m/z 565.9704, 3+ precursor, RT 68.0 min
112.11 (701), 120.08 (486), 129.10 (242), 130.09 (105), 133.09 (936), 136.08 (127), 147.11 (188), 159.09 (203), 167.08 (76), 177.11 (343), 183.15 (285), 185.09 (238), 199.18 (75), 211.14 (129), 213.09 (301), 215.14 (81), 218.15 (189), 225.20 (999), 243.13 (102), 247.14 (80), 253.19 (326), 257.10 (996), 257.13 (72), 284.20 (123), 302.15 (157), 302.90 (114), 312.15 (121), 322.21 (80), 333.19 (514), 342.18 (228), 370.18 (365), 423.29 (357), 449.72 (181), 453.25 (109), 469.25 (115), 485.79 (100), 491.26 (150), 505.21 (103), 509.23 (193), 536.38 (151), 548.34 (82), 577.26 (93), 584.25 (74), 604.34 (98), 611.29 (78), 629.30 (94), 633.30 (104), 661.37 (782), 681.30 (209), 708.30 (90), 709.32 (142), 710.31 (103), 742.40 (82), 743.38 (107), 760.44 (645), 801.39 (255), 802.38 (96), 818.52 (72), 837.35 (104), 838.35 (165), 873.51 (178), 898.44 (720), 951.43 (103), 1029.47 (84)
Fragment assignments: 147.11 [y1 +K], 218.15 [y2 +A], 633.30 [y5 +HYD], 801.39 [y7 +PA], 898.44 [y8 +P], 449.72 [y8^2], 1029.47 [y9 +M], 253.19 [b2 +[Delta:H(2)C(2)]-LI], 423.29 [b4 +LG], 536.38 [b5 +L], 129.10 [y1-18], 130.09 [y1-17], 112.11 [a1], 225.20 [a2], 284.20 [internal ILG], 302.15 [internal GLM], 681.30 [internal PPAHYD], 136.08 [imm(Y)]
Top hit: [Delta:H(2)C(2)]-LILGLMMPPAHYDAK
Confidence in the match: 90%
PTMs: an acetaldehyde adduct on the N-terminus
Calculated mass: 1694.8888 Da
Error: +0.3 ppm
Matched intensity: 35%
Backbone bonds with an ion: 9 of 14
From protein: Annexin A6 (ANXA6, P08133)
Position in protein: 428-442
Protein's organism: Homo sapiens
Precursor neutral mass: 1694.889 Da

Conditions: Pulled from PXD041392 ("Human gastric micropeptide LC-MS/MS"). Sample from Homo sapiens. Sample details: extract: 3-10 kDa ultrafiltration fraction. The protease here was trypsin. Spectra were recorded on Orbitrap Fusion Lumos using HCD fragmentation.